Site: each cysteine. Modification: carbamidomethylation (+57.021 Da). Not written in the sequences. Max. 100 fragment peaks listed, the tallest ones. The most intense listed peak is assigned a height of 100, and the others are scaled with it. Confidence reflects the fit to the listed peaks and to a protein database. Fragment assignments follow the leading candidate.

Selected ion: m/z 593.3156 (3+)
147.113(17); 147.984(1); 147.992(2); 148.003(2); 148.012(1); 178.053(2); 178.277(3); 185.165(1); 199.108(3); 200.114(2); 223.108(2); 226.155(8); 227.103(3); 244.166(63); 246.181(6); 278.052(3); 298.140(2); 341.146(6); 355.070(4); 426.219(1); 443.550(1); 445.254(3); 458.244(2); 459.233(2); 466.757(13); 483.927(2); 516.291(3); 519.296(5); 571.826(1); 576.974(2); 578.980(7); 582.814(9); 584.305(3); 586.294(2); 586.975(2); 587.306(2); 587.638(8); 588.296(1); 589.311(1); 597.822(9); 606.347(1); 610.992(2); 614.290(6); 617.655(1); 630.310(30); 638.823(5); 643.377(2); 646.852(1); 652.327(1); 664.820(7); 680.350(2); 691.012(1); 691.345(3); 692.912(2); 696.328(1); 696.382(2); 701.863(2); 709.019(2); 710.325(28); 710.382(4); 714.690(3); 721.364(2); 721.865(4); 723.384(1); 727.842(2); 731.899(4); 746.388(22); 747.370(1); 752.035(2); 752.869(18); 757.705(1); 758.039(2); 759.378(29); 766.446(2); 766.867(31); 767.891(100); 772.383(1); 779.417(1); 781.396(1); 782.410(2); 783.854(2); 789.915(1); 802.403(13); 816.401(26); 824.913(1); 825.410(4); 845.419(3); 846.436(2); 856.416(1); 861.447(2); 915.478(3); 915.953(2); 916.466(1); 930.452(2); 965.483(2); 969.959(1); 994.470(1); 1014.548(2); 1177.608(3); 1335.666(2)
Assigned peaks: 147.113 y(1) +K, 244.166 y(2) +P, 584.305 y(5) +PQD, 747.370 y(6) +Y, 846.436 y(7) +V, 789.915 y(14)^2, 200.114 b(1) +[Carbamyl]-R, 466.757 b(8)^2, 516.291 b(9)^2 +V, 597.822 b(10)^2 +Y, 710.382 b(12)^2 +PQ, 767.891 b(13)^2 +D, 226.155 y(2)-H2O, 606.347 b(5)-NH3, 915.478 b(8)-NH3, 458.244 b(8)-NH3^2, 1014.548 b(9)-NH3, 1177.608 b(10)-NH3, 589.311 b(10)-NH3^2, 701.863 b(12)-NH3^2, 759.378 b(13)-NH3^2, 587.638 precursor-NH3^3, 341.146 int PQD
Ranked matches:
1. [Carbamyl]-RPRLGPPDVYPQDPK - 70%
Precursor neutral mass: 1776.925 Da

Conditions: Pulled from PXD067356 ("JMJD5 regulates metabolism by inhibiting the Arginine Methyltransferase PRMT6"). The study's record names Homo sapiens and Mus musculus. Experimental condition: genotype: JMJD5 catalytically dead mutant. Protease used: trypsin. Instrument and fragmentation method: Orbitrap Fusion Lumos, HCD.